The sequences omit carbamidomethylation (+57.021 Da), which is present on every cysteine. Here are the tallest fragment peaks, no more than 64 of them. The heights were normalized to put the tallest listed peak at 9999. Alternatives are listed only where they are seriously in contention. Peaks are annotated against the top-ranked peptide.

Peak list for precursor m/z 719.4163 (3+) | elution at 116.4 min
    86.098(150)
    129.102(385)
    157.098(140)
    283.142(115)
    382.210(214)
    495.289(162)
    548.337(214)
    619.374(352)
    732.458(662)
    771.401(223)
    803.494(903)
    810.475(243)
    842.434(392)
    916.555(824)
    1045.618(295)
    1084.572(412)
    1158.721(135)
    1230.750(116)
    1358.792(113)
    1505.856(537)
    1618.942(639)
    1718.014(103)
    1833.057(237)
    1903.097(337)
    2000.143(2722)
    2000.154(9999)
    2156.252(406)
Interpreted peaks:
ion	m/z
immonium L/I	86.098
a2	129.102
b2	157.098
PAN internal	283.142
VPAN internal	382.210
PANVI internal	495.289
y5	548.337
y6	619.374
y7	732.458
y8	803.494
y10	1045.618
y11	1158.721
y13	1358.792
y14	1505.856
y15	1618.942
y16	1718.014
y18	1903.097
y19	2000.143
What it could be:
* GVPANVIFEALELALATATKK (prob. 99%)
Precursor error: +0.8 ppm
Intensity explained: 39%
Protein's organism: Pseudomonas fluorescens

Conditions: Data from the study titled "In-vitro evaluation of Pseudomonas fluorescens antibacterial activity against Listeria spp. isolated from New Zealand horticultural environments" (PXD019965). Sample: Pseudomonas fluorescens. Protein digestion was performed with trypsin. These spectra were measured on TripleTOF 6600.